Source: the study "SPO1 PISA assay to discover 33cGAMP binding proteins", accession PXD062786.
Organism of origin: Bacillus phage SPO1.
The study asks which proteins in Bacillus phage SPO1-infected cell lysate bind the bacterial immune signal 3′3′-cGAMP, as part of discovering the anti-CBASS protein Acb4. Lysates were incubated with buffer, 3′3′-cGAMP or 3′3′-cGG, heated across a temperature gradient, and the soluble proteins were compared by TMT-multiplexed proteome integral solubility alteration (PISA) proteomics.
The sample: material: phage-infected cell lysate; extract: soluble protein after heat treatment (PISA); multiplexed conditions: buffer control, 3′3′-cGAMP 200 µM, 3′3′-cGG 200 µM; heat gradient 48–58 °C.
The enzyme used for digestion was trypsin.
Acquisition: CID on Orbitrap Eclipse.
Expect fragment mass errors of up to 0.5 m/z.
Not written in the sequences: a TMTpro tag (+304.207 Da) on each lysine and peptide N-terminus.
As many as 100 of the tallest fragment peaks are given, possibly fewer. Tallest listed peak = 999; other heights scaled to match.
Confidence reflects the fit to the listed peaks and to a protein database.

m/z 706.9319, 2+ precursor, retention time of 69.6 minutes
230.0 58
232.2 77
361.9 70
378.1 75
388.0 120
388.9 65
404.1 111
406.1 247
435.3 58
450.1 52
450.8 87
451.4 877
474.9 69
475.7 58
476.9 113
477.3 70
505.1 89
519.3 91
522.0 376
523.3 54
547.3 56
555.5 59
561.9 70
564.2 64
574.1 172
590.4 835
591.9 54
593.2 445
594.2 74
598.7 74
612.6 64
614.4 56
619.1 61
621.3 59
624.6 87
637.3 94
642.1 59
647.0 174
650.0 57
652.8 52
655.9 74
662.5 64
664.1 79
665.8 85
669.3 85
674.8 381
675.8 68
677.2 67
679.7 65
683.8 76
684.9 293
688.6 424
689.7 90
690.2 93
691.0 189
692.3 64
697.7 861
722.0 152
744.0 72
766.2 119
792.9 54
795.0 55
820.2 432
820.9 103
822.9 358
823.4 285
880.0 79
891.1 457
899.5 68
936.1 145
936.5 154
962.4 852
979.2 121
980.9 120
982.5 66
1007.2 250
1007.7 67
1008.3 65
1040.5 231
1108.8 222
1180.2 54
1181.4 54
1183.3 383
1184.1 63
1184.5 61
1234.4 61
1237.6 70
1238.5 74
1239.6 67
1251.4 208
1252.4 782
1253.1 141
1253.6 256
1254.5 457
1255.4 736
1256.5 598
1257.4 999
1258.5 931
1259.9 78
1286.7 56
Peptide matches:
  TALTEAAK, probability 0.99
PTMs: only the fixed ones; Theoretical neutral mass: 1411.8532 Da; Precursor mass error: -2.8 ppm; Share of listed intensity explained: 34%; Bonds covered: 7 of 7; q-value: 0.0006
Peak assignments:
- a1, 378.1
- b1, 406.1
- y1, 451.4
- b2, 476.9
- y2-NH3, 505.1
- y2, 522.0
- b3, 590.4
- y3, 593.2
- y3 13C, 594.2
- prec-H2O^2, 697.7
- y4, 722.0
- b5, 820.2
- y5, 823.4
- b6, 891.1
- y6, 936.5
- b7, 962.4
- y7, 1007.2